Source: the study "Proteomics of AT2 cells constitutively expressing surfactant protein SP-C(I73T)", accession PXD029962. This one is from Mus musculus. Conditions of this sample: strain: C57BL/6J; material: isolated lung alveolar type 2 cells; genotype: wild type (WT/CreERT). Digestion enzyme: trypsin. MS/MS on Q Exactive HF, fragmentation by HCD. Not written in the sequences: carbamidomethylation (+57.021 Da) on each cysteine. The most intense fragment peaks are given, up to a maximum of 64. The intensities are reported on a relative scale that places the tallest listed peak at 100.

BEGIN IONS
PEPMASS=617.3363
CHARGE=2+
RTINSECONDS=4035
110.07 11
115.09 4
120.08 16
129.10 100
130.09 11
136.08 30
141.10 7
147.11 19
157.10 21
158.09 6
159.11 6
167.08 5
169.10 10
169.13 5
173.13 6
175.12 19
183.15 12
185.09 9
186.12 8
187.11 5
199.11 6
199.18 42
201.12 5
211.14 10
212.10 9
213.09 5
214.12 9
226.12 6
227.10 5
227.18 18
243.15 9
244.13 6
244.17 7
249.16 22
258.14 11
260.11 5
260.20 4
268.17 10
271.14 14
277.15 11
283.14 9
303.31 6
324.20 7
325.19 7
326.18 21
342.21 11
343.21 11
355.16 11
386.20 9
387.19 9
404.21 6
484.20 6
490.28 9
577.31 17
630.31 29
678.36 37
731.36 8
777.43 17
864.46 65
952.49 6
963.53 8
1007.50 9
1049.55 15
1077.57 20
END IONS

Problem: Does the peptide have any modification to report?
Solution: The answer is no.

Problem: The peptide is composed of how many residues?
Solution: The peptide has 13 residues.

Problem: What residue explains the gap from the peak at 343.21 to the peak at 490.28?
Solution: The distance between the peaks is 147.07, which fits the residue mass of phenylalanine (F), 147.07.

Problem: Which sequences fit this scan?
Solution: GVGGVSVTSFPAR
Confidence: high, 99%

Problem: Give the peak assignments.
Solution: a2 129.10; y8 864.46; y6 678.36; y3-NH3 326.18; b2 157.10; y11 1077.57; y1 175.12; y5 577.31; y7 777.43; imm F 120.08; b4 271.14; y3 343.21; int PA 169.10; a4 243.15; b3 214.12; y4 490.28; y9 963.53; a3 186.12; int PA-CO 141.10; int VS-CO 159.11; int VT-CO 173.13; y1-NH3 158.09; int GVS-H2O 226.12; int GVS 244.13; int VT 201.12; int VS 187.11

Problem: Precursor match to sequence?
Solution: Compared with the calculated m/z (617.3329), the error amounts to +5.4 ppm.

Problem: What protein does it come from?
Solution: NIF3-like protein 1 (Nif3l1, Q9EQ80), residues 187 to 199; the same sequence is also encoded elsewhere (other genes: 1).

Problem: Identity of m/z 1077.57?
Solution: At m/z 1077.57: y11, corresponding to the last 11 residues (GGVSVTSFPAR), charge 1+.